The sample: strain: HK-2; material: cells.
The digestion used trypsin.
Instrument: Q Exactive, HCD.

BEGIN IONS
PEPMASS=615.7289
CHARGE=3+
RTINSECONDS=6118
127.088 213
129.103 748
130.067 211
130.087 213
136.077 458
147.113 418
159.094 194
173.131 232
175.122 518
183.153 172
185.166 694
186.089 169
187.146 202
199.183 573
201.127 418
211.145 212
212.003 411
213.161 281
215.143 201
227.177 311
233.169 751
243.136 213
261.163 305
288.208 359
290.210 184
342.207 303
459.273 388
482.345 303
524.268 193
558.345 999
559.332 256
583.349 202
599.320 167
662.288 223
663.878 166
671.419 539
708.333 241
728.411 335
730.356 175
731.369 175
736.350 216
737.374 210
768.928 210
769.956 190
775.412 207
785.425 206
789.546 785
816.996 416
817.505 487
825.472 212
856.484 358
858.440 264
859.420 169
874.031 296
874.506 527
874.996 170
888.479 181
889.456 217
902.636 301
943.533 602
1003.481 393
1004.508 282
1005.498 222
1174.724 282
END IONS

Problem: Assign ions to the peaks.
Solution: 175.122 [y1+], 459.273 [y4+], 558.345 [y5+], 671.419 [y6+], 856.484 [y8+], 943.533 [y9+], 816.996 [y15++], 213.161 [b2+], 482.345 [b4+], 789.546 [b7+], 902.636 [b8+], 1174.724 [b11+], 185.166 [a2+], 817.505 [y15++ isotope]

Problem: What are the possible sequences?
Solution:
1. LVIRPPIISGQIVNLGR (confidence 0.99)

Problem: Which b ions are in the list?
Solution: b2, b4, b7, b8 and b11.

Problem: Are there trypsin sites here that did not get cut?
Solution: No missed cleavages.

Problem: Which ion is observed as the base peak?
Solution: The peak at m/z 558.345 belongs to y5+, i.e. the last 5 residues (VNLGR), charge 1+.